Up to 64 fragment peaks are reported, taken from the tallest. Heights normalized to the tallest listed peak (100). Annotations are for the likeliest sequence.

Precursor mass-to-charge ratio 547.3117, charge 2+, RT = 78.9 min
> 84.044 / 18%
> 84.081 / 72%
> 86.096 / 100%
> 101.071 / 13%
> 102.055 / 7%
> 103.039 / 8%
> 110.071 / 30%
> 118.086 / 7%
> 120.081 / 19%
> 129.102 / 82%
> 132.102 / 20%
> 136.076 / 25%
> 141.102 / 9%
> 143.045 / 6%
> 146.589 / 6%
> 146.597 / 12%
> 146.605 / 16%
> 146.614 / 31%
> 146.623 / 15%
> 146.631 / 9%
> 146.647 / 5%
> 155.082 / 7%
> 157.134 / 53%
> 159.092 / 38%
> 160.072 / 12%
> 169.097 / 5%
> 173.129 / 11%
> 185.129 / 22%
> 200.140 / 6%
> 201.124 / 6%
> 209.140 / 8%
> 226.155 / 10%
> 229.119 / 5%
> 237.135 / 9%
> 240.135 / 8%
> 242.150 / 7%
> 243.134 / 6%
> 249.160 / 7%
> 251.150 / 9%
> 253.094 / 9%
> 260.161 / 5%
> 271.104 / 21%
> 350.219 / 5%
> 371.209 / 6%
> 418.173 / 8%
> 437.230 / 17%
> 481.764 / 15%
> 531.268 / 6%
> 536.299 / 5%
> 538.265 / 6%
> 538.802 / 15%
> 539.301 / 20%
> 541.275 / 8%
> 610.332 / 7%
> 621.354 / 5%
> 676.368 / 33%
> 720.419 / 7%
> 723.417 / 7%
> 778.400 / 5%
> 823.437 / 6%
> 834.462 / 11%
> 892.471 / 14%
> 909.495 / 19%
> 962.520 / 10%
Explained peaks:
mz,ion
84.044,immonium Q-NH3
86.096,immonium L/I
101.071,immonium Q
110.071,immonium H
132.102,y(1)
157.134,a(2)
159.092,immonium W
185.129,b(2)
242.150,y(2)-H2O
243.134,y(2)-NH3
260.161,y(2)
350.219,int LHV
371.209,b(3)
437.230,int WLH
481.764,b(8)²⁺
536.299,int WLHV
538.802,p-NH3²⁺
539.301,p-NH3²⁺ 13C
610.332,y(5)
621.354,b(5)
720.419,b(6)
723.417,y(6)
834.462,b(7)
892.471,y(7)-NH3
909.495,y(7)
962.520,b(8)
Top candidate: ALWLHVNQL (prob. 0.99)
PTMs: none
Mass error: +0.8 ppm
Share of listed intensity explained: 47%
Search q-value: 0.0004
From protein: Proline-serine-threonine phosphatase-interacting protein 2 (PSTPIP2, Q9H939)
Residues: 230-238
Protein's organism: Homo sapiens
Precursor neutral mass: 1092.609 Da
Order not fixed by the main ion series: A1-L2

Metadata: The sample comes from Homo sapiens. Conditions of this sample: run type: fraction series; strain: SK-N-MC expressing HLA-A*02:01; material: cells; health: Ewing sarcoma; treatment: interferon gamma; dose: 100 IU/mL; time: 24 h; extract: HLA class I peptides (bb7.2 immunoprecipitation); fraction: 10. Sample preparation did not include digestion with a protease. Fragmentation was carried out by HCD, with Orbitrap Fusion as the instrument.